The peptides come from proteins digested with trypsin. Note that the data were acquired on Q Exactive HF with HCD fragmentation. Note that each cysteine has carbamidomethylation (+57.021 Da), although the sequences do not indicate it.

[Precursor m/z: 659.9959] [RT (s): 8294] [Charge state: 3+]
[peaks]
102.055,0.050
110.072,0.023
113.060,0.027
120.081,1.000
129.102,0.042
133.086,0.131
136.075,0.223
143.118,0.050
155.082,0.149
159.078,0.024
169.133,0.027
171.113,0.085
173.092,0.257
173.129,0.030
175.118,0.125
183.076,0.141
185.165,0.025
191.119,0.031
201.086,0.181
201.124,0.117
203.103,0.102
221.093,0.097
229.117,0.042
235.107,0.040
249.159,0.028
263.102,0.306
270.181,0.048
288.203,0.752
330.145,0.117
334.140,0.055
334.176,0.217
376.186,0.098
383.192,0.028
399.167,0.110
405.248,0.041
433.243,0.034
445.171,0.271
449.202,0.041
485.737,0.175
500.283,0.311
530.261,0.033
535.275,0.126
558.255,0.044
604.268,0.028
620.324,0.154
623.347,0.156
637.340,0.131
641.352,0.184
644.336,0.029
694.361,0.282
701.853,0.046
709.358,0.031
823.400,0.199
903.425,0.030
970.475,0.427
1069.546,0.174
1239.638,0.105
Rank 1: EAFDLYGLVFEGHPDLR
Reliability: 99%
Molecular formula: C92H132N22O27
Monoisotopic mass: 1976.9632 Da
Precursor mass error: +1.3 ppm
Matched intensity: 84%
Backbone bonds with an ion: 11 of 16
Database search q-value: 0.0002
Neutral mass: 1976.966 Da
Labelled peaks:
120.081	imm(F)
288.203	y2
970.475	y8
500.283	y4
263.102	internal-FD
694.361	y6
445.171	b4-H2O
173.092	a2
136.075	imm(Y)
334.176	internal-LYG
823.400	y7
201.086	b2
485.737	y8^2
1069.546	y9
620.324	y11^2
183.076	b2-H2O
637.340	y5
535.275	y9^2
175.118	y1
330.145	b3-H2O
201.124	internal-DL-CO
1239.638	y11
376.186	internal-FDL
221.093	internal-YG
171.113	internal-GL
334.140	internal-AFD
102.055	a1
143.118	internal-GL-CO
270.181	internal-GLV
701.853	y12^2
558.255	b5-H2O
229.117	internal-DL
449.202	internal-DLYG
235.107	internal-FD-CO
433.243	internal-YGLV
110.072	imm(H)